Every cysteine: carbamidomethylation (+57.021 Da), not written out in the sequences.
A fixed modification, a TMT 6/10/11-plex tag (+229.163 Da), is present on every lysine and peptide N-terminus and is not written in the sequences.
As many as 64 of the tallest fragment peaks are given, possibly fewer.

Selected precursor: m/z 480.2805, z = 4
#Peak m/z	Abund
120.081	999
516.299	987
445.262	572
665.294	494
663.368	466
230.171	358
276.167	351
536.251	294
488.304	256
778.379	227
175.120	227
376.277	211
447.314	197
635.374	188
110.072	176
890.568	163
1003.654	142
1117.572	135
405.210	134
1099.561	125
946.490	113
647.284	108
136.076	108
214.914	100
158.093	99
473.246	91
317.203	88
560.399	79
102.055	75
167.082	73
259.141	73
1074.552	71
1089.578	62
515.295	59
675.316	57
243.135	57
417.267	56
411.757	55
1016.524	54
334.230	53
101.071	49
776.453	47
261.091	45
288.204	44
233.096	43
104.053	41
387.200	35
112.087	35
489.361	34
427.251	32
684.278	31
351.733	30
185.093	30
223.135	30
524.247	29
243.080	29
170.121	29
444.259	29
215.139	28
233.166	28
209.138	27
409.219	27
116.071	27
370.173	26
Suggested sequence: TRDEVDATLQIAK
Posterior probability: 90%
Other candidates: none in contention
Chemical formula: C77[13C]8H146N20[15N]2O27 | Calculated monoisotopic mass: 1917.0937 Da | Precursor mass error: -0.4 ppm | Bonds covered: 6 of 12 | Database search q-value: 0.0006 | Taxon: Homo sapiens
Peak assignments: y1+ (376.277), y2+ (447.314), y3+ (560.399), b6++ (473.246), b7+ (1016.524), b8+ (1117.572), b8-H2O+ (1099.561), a8+ (1089.578), immonium Q (101.071), immonium E (102.055), immonium R-NH3 (112.087), tag ion (230.171)

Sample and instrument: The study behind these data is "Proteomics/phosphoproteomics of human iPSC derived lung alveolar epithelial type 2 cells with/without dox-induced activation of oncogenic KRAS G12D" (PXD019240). The sample was taken from Homo sapiens. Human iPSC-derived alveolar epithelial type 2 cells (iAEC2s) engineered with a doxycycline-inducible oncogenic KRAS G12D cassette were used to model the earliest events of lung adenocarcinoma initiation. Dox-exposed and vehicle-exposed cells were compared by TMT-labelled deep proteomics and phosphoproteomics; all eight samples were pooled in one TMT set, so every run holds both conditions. Recorded for this sample: strain: iPSC line with NKX2-1 GFP and SFTPC tdTomato reporters; material: iPSC-derived alveolar epithelial type 2 cells; genotype: doxycycline-inducible KRAS G12D in AAVS1; extract: whole proteome; tmt mix: doxycycline vs vehicle. The protease used was trypsin. For these measurements the instrument was Q Exactive HF-X. Charge deconvolution was applied to those fragments whose charge was readable.